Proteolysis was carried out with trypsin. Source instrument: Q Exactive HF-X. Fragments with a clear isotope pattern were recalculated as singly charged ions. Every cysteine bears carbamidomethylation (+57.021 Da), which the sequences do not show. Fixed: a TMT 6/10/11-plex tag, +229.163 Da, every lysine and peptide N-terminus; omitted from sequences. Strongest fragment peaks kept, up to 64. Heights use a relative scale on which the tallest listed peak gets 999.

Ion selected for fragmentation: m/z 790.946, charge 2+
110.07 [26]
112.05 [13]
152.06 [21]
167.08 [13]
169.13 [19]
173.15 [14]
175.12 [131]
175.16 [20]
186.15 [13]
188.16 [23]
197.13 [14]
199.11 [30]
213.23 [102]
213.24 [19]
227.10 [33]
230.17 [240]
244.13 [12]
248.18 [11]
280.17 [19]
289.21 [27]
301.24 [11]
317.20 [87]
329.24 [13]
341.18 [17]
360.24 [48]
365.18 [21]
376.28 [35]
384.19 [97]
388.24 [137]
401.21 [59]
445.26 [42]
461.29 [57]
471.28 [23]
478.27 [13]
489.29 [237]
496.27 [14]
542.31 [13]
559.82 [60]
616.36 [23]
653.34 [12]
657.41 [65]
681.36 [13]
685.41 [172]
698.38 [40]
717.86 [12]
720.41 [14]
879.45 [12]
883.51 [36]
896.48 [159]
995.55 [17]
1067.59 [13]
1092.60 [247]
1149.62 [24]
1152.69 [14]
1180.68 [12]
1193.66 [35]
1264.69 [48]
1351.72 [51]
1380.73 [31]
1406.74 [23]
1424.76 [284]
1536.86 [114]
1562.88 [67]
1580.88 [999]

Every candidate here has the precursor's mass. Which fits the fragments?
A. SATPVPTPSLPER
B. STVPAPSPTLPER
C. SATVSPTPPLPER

A, SATPVPTPSLPER. Per candidate, the matched b and y ions number 15 for A, 8 for B and 10 for C.

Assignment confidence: 99%
Annotated peaks: parent = 1580.88; y10 = 1092.60; whole tag = 230.17; b3 = 489.29; b5 = 685.41; y8 = 896.48; b2 = 388.24; y1 = 175.12; y3-NH3 = 384.19; b1 = 317.20; a5 = 657.41; y3 = 401.21; a3 = 461.29; a2 = 360.24; y12 = 1264.69; y6 = 698.38; b7 = 883.51; y11 = 1193.66; a1 = 289.21; b3-H2O = 471.28; y6-NH3^2+ = 341.18; y9 = 995.55; int(PTPSL) = 496.27; a10 = 1152.69; b9 = 1067.59; y6-NH3 = 681.36; y8-NH3 = 879.45; b10 = 1180.68